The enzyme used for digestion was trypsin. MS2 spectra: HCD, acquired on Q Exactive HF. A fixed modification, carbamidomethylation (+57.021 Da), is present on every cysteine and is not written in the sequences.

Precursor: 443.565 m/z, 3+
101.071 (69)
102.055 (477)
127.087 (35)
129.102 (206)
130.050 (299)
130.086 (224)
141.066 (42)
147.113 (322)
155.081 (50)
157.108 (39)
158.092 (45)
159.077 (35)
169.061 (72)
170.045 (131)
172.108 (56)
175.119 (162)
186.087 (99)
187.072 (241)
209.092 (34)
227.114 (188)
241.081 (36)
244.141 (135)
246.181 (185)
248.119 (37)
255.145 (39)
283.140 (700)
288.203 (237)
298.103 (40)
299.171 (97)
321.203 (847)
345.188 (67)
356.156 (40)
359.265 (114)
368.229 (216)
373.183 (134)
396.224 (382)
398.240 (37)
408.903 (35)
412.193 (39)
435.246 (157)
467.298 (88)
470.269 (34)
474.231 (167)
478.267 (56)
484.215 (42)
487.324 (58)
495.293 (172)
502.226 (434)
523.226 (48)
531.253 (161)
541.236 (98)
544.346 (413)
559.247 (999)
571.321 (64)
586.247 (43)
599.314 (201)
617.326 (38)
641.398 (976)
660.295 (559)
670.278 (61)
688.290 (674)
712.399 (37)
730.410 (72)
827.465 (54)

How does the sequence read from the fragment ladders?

At charge 3+, a precursor m/z of 443.565 gives a neutral mass of 1327.673 Da.

y ladder, starting at 19.018 for water plus a proton, read from the C-terminus:
y1 147.113: +128.095 = K
y2 246.181: +99.068 = V
y3 359.265: +113.084 = L/I
y4 487.324: +128.059 = Q
y5 544.346: +57.022 = G
y6 641.398: +97.052 = P
y? 827.465: +186.067 = a gap consistent with W, or A + D, or E + G
End of the y ladder to MH+: 501.22 = residues left unassigned

b series read N-terminus first; origin at a proton (1.007):
b2 244.141: +243.134 = a gap consistent with D + K, or R + S
b3 373.183: +129.042 = E
b4 502.226: +129.043 = E
b5 559.247: +57.021 = G
b6 688.290: +129.043 = E

These steps get as far as <243.134>EEGEPGQLVK, leaving the gaps open. Leu and Ile weigh the same, so both are written L.

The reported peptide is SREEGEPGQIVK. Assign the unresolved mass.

243.134 Da is SR, whose residues add up to 243.133.
Calculated mass 1327.673 Da; observed 1327.673 Da.

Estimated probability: 99%
Peak labels: 147.113 -> y1 | 246.181 -> y2 | 359.265 -> y3 | 487.324 -> y4 | 544.346 -> y5 | 641.398 -> y6 | 321.203 -> y6++ | 827.465 -> y8 | 244.141 -> b2 | 373.183 -> b3 | 502.226 -> b4 | 559.247 -> b5 | 688.290 -> b6 | 129.102 -> y1-H2O | 130.086 -> y1-NH3 | 227.114 -> b2-NH3 | 356.156 -> b3-NH3 | 484.215 -> b4-H2O | 541.236 -> b5-H2O | 670.278 -> b6-H2O | 345.188 -> a3 | 474.231 -> a4 | 531.253 -> a5 | 660.295 -> a6 | 127.087 -> int. PG-CO | 155.081 -> int. PG | 158.092 -> int. GQ-CO | 159.077 -> int. EG-CO | 169.061 -> int. EG-H2O | 186.087 -> int. GQ | 187.072 -> int. EG | 283.140 -> int. PGQ | 299.171 -> int. GQI | 396.224 -> int. PGQI | 398.240 -> int. GQIV | 495.293 -> int. PGQIV | 101.071 -> Q immonium | 102.055 -> E immonium